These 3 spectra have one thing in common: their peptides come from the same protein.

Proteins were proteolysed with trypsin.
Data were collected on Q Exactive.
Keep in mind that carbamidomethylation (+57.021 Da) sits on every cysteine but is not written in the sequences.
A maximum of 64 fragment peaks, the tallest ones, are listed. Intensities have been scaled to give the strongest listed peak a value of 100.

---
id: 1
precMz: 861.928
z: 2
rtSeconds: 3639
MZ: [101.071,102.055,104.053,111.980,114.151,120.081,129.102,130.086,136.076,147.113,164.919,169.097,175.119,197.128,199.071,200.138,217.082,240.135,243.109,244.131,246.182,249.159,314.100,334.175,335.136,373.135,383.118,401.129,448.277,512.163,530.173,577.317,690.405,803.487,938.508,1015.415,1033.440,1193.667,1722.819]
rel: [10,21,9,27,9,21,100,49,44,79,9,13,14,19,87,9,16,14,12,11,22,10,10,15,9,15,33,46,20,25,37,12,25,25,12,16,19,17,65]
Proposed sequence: [Gln->pyro-Glu]-QSDSEFDKILETTVK
Confidence: very high, 99%
Fragment matches:
| m/z | ion |
|---|---|
| 101.071 | imm Q |
| 102.055 | imm E |
| 120.081 | imm F |
| 129.102 | y1-H2O |
| 130.086 | y1-NH3 |
| 147.113 | y1 |
| 199.071 | b2 |
| 217.082 | internal SE |
| 244.131 | internal DK |
| 246.182 | y2 |
| 314.100 | b3 |
| 373.135 | a4 |
| 383.118 | b4-H2O |
| 401.129 | b4 |
| 448.277 | y4 |
| 512.163 | b5-H2O |
| 530.173 | b5 |
| 577.317 | y5 |
| 690.405 | y6 |
| 803.487 | y7 |
| 1033.440 | b9 |
| 1193.667 | y10 |

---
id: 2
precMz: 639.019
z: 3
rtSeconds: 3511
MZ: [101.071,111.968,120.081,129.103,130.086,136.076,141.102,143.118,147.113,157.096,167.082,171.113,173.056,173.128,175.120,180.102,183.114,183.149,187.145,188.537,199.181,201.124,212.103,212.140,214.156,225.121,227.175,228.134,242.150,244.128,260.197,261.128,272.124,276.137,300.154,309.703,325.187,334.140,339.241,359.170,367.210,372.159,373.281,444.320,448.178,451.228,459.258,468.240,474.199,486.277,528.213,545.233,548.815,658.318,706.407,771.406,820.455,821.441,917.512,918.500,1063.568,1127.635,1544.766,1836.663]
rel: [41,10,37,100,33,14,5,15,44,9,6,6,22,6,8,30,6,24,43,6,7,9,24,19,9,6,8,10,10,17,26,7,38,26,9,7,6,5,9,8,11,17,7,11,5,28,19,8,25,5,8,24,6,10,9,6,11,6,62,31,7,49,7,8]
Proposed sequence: DGVQLM[Oxidation]KPIPNFDALLK
Confidence: very high, 99%
Fragment matches:
| m/z | ion |
|---|---|
| 101.071 | imm Q |
| 120.081 | imm F |
| 129.103 | y1-H2O |
| 130.086 | y1-NH3 |
| 147.113 | y1 |
| 173.056 | b2 |
| 187.145 | y3++ |
| 244.128 | a3 |
| 260.197 | y2 |
| 272.124 | b3 |
| 300.154 | internal DAL |
| 325.187 | internal IPN |
| 334.140 | internal FDA |
| 339.241 | internal KPI |
| 359.170 | internal PNF |
| 373.281 | y3 |
| 444.320 | y4 |
| 459.258 | y8++ |
| 474.199 | internal PNFD |
| 486.277 | internal LM[Oxidation]KP |
| 545.233 | internal PNFDA |
| 658.318 | internal PNFDAL |
| 706.407 | y6 |
| 820.455 | y7 |
| 917.512 | y8 |
| 1127.635 | y10 |

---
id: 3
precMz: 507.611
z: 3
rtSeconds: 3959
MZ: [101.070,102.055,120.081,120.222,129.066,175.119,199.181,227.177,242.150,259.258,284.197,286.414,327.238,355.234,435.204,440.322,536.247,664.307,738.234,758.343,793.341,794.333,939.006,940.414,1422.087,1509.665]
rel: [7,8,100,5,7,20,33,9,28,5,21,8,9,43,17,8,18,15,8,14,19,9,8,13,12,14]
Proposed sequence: ILGAILFEQTMER
Confidence: very high, 99%
Fragment matches:
| m/z | ion |
|---|---|
| 101.070 | imm Q |
| 102.055 | imm E |
| 120.081 | imm F |
| 129.066 | internal GA |
| 175.119 | y1 |
| 199.181 | a2 |
| 227.177 | b2 |
| 242.150 | internal LGA |
| 284.197 | b3 |
| 327.238 | a4 |
| 355.234 | b4 |
| 435.204 | y3 |
| 536.247 | y4 |
| 664.307 | y5 |
| 793.341 | y6 |
| 940.414 | y7 |

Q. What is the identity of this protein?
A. Fructose-bisphosphate aldolase class 1 (fda, S5ZL84, Treponema pedis).

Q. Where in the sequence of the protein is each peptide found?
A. ILGAILFEQTMER (78-90), DGVQLMKPIPNFDALLK (122-138), QSDSEFDKILETTVK (283-297).

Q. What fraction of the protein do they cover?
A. Residues covered: 45; residues in the protein: 305; coverage: 15%.